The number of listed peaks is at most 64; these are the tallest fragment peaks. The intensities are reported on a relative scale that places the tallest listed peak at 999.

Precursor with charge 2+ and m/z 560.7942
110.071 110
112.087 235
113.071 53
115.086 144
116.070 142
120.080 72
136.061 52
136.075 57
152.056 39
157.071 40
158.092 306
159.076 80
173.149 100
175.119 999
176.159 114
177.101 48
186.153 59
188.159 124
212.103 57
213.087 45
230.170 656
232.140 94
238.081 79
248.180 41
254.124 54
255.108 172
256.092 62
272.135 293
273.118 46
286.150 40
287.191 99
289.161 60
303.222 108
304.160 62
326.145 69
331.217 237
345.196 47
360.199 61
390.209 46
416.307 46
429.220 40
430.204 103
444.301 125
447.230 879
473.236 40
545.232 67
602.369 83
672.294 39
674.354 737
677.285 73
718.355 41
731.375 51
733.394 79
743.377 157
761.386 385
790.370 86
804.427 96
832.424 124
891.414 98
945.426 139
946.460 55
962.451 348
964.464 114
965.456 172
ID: [+229.1629]-TLDDSANR
Posterior probability: 0.99
Modified residues: a TMT 6/10/11-plex tag on the N-terminus
Calculated mass: 1119.5723 Da
Mass error: +1.4 ppm
Explained intensity: 65%
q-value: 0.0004
From protein: Adenylosuccinate lyase (ADSL, P30566)
Position in protein: 330-337
Measured neutral mass: 1119.574 Da
Order taken from the database: none
Peaks accounted for:
- y1, 175.119
- y2, 289.161
- y3, 360.199
- y4, 447.230
- y6, 677.285
- y7, 790.370
- b1, 331.217
- b2, 444.301
- b4, 674.354
- b5, 761.386
- b6, 832.424
- b7, 946.460
- y1-NH3, 158.092
- y2-NH3, 272.135
- y4-H2O, 429.220
- y4-NH3, 430.204
- y5-NH3, 545.232
- y5-NH3^2, 273.118
- b5-H2O, 743.377
- a1, 303.222
- a2, 416.307
- a5, 733.394
- a6, 804.427
- SA internal, 159.076
- R-NH3 immonium, 112.087
- cleaved tag, 230.170

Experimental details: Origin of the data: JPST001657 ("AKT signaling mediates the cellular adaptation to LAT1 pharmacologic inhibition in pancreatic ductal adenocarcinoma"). Species: Homo sapiens. Conditions of this sample: strain: MIA PaCa-2; material: cells. Digestion protease: trypsin. Measured on Q Exactive.